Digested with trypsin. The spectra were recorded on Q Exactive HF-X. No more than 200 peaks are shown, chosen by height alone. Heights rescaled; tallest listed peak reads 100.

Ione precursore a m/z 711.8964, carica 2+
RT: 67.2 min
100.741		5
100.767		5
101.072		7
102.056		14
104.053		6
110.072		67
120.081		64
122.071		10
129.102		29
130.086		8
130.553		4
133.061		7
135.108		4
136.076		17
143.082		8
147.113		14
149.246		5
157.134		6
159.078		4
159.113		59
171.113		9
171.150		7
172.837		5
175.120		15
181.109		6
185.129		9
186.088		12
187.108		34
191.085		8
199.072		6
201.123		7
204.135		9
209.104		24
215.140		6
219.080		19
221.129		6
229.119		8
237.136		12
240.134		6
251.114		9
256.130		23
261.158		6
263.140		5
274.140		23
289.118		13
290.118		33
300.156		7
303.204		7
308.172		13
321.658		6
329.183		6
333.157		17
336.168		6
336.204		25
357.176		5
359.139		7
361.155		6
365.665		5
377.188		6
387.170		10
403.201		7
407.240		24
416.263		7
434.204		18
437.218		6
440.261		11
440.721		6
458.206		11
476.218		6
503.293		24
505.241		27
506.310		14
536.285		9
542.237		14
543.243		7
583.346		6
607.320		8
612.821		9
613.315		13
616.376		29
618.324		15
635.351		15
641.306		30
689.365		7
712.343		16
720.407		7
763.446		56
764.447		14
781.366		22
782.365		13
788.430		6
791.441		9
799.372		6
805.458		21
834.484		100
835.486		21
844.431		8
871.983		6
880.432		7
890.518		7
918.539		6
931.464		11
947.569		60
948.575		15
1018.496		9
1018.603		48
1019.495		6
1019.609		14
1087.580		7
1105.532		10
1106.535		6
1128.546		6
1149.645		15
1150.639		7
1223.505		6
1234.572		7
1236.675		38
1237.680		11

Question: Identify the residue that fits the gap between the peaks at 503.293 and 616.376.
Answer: The difference is 113.083, which corresponds to leucine or isoleucine (L/I), residue mass 113.084.

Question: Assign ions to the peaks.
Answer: {"175.120": "y1 +R", "416.263": "y4 +LGA", "503.293": "y5 +S", "616.376": "y6 +L", "763.446": "y7 +F", "834.484": "y8 +A", "947.569": "y9 +L", "1018.603": "y10 +A", "1149.645": "y11 +M", "1236.675": "y12 +S", "187.108": "b2 +SV", "274.140": "b3 +S", "476.218": "b5 +MA", "256.130": "b3-H2O", "387.170": "b4-H2O", "458.206": "b5-H2O", "159.113": "a2", "157.134": "int(AL-CO)", "171.113": "int(LG)", "185.129": "int(AL)", "191.085": "int(SM-CO)", "201.123": "int(LS)", "219.080": "int(SM)", "261.158": "int(FL)", "290.118": "int(SMA)", "329.183": "int(SLGA)", "403.201": "int(SMAL)", "104.053": "imm M", "120.081": "imm F", "764.447": "y7 iso1", "835.486": "y8 iso1", "948.575": "y9 iso1", "1019.609": "y10 iso1", "1150.639": "y11 iso1", "1237.680": "y12 iso1"}

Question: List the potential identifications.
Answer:
1) SVSMALAFLSLGAR | 99%

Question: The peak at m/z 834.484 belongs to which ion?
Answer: The peak at m/z 834.484 comes from y8, that is, the last 8 residues (AFLSLGAR), charge 1+.